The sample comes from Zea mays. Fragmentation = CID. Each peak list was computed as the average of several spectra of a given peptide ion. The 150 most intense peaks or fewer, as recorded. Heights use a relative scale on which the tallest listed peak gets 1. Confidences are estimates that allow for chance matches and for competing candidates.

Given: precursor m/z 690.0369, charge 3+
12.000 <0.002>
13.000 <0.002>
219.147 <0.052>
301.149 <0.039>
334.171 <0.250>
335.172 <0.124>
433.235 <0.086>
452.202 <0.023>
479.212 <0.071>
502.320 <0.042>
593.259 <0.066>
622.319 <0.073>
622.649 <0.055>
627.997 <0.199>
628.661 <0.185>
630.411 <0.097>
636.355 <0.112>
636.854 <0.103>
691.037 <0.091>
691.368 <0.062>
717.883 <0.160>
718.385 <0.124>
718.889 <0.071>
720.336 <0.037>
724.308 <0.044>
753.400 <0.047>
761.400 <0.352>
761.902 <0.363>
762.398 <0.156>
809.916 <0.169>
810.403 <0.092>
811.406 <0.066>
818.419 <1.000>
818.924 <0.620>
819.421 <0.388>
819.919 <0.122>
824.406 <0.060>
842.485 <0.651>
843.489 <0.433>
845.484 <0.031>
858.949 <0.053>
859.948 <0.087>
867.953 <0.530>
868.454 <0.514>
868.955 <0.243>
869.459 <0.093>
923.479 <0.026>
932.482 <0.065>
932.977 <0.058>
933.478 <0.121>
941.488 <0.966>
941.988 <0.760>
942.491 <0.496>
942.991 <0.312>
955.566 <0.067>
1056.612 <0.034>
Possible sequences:
  SVFVNSYGTGTIPDKEILK (0.99)
Modified residues: none; Molecular formula: C94H150N22O30; Theoretical neutral mass: 2067.0888 Da; Bonds covered: 11 of 18
Peak labels: [(301.149, "internal-VNS"), (334.171, "b3"), (335.172, "b3 isotope"), (433.235, "b4"), (502.320, "y4"), (627.997, "y17+++"), (630.411, "y5"), (636.355, "y12++"), (636.854, "y12++ isotope"), (717.883, "y13++"), (718.385, "y13++ isotope"), (718.889, "y13++ 2nd isotope"), (761.400, "y14++"), (761.902, "y14++ isotope"), (762.398, "y14++ 2nd isotope"), (818.419, "y15++"), (818.924, "y15++ isotope"), (819.421, "y15++ 2nd isotope"), (819.919, "y15++ 3rd isotope"), (842.485, "y7"), (843.489, "y7 isotope"), (858.949, "y16-H2O++"), (867.953, "y16++"), (868.454, "y16++ isotope"), (868.955, "y16++ 2nd isotope"), (869.459, "y16++ 3rd isotope"), (932.482, "y17-H2O++"), (932.977, "y17-H2O++ isotope"), (933.478, "y17-H2O++ 2nd isotope"), (941.488, "y17++"), (941.988, "y17++ isotope"), (942.491, "y17++ 2nd isotope"), (942.991, "y17++ 3rd isotope"), (955.566, "y8"), (1056.612, "y9")]